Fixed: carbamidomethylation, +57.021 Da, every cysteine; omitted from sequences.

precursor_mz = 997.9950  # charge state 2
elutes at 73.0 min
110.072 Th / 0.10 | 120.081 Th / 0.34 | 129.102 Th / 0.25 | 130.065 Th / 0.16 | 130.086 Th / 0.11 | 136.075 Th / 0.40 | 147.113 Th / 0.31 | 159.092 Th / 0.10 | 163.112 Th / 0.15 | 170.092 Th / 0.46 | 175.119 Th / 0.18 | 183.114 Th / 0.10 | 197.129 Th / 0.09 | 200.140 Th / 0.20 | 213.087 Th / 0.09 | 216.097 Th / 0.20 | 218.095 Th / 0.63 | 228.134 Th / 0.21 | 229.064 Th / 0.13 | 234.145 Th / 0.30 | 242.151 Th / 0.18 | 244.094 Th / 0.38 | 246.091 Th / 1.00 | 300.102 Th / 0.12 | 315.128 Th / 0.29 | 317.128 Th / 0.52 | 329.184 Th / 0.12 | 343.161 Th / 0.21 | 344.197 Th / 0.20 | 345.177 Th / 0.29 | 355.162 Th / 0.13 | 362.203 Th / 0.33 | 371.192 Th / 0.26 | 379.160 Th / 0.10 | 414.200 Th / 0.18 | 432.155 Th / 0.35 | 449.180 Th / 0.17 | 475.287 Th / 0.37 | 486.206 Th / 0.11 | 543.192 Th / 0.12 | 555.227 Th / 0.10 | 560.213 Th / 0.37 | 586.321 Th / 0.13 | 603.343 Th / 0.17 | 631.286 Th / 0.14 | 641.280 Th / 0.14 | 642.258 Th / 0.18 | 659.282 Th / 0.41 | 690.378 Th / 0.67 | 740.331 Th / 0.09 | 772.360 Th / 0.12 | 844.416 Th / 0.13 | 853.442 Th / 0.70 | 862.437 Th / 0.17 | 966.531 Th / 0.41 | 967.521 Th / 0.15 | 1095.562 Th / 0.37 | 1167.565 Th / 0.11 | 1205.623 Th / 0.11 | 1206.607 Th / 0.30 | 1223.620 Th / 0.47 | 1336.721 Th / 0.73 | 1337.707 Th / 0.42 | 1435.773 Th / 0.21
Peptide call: NMADQVIQEIYSQIQSK, very strong
Mods: none | Chemical formula: C85H139N23O30S | Monoisotopic mass: 1993.9779 Da | Explained intensity: 79% | Order taken from the database: N1-M2
Peak assignments:
110.072 Th / 0.10 unknown | 120.081 Th / 0.34 unknown | 129.102 Th / 0.25 y1-H2O | 130.065 Th / 0.16 unknown | 130.086 Th / 0.11 y1-NH3 | 136.075 Th / 0.40 imm Y | 147.113 Th / 0.31 y1 | 159.092 Th / 0.10 unknown | 163.112 Th / 0.15 unknown | 170.092 Th / 0.46 unknown | 175.119 Th / 0.18 unknown | 183.114 Th / 0.10 unknown | 197.129 Th / 0.09 unknown | 200.140 Th / 0.20 int QV-CO | 213.087 Th / 0.09 unknown | 216.097 Th / 0.20 int SQ | 218.095 Th / 0.63 a2 | 228.134 Th / 0.21 int QV | 229.064 Th / 0.13 b2-NH3 | 234.145 Th / 0.30 y2 | 242.151 Th / 0.18 int IQ | 244.094 Th / 0.38 int DQ | 246.091 Th / 1.00 b2 | 300.102 Th / 0.12 b3-NH3 | 315.128 Th / 0.29 int ADQ | 317.128 Th / 0.52 b3 | 329.184 Th / 0.12 int SQI | 343.161 Th / 0.21 int DQV | 344.197 Th / 0.20 y3-H2O | 345.177 Th / 0.29 y3-NH3 | 355.162 Th / 0.13 unknown | 362.203 Th / 0.33 y3 | 371.192 Th / 0.26 int IQE | 379.160 Th / 0.10 int YSQ | 414.200 Th / 0.18 int ADQV | 432.155 Th / 0.35 b4 | 449.180 Th / 0.17 unknown | 475.287 Th / 0.37 y4 | 486.206 Th / 0.11 unknown | 543.192 Th / 0.12 b5-NH3 | 555.227 Th / 0.10 unknown | 560.213 Th / 0.37 b5 | 586.321 Th / 0.13 y5-NH3 | 603.343 Th / 0.17 y5 | 631.286 Th / 0.14 a6 | 641.280 Th / 0.14 unknown | 642.258 Th / 0.18 b6-NH3 | 659.282 Th / 0.41 b6 | 690.378 Th / 0.67 y6 | 740.331 Th / 0.09 unknown | 772.360 Th / 0.12 b7 | 844.416 Th / 0.13 unknown | 853.442 Th / 0.70 y7 | 862.437 Th / 0.17 unknown | 966.531 Th / 0.41 y8 | 967.521 Th / 0.15 unknown | 1095.562 Th / 0.37 y9 | 1167.565 Th / 0.11 unknown | 1205.623 Th / 0.11 y10-H2O | 1206.607 Th / 0.30 y10-NH3 | 1223.620 Th / 0.47 y10 | 1336.721 Th / 0.73 y11 | 1337.707 Th / 0.42 unknown | 1435.773 Th / 0.21 y12

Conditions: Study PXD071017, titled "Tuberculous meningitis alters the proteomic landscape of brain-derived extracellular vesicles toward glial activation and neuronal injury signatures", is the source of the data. Organism: Oryctolagus cuniculus. Sample conditions: material: brain-derived extracellular vesicles. Cleaved with trypsin. For these measurements the instrument was Orbitrap Exploris 240.